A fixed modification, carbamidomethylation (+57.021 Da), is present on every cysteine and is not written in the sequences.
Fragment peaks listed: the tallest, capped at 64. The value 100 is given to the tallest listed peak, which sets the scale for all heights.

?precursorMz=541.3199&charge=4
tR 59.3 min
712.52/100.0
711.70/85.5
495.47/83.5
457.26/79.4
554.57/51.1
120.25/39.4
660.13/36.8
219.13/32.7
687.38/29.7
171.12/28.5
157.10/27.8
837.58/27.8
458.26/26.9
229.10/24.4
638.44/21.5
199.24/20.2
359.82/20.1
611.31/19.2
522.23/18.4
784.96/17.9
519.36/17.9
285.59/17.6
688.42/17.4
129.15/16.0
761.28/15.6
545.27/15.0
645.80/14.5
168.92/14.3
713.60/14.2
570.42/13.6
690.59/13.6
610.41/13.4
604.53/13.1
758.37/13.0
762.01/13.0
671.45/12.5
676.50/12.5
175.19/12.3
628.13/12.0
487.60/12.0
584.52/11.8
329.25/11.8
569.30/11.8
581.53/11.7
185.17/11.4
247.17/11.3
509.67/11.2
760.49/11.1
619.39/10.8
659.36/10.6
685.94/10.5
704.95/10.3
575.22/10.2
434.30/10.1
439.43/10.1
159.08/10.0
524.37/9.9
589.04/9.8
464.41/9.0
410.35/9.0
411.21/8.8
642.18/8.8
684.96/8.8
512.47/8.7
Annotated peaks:
* 457.26 = y4
* 570.42 = y5
* 671.45 = y6
* 758.37 = y7
* 522.23 = y10 2+
* 684.96 = y13 2+
* 660.13 = y19 3+
* 185.17 = b2
* 129.15 = y1-H2O
* 157.10 = a2
* 458.26 = y4 iso1
Rank 1: ALPAIEKAPEVTALSTLPGRK
Assignment confidence: 0.99
Other contenders: none close
Modified residues: none
Share of listed intensity explained: 20%
Bond coverage: 7 of 20
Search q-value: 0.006
Source protein: Dual-specificity RNA methyltransferase RlmN (rlmN, A9W383)
Location: 15-35
Taxon: Methylorubrum extorquens
Residues whose order the peaks leave open: A1-L2, P3-A8, P9-V11, T12-L14, P18-K21

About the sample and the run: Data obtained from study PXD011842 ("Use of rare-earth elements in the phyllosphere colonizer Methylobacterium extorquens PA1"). Origin (species): Methylorubrum extorquens PA1. Sample details: strain: PA1; material: bacterial cells. Proteins were cut into peptides with trypsin. The mass spectrometer used was Orbitrap Fusion, with HCD as the fragmentation method. Fragment masses are of low resolution, good to about 0.5 m/z.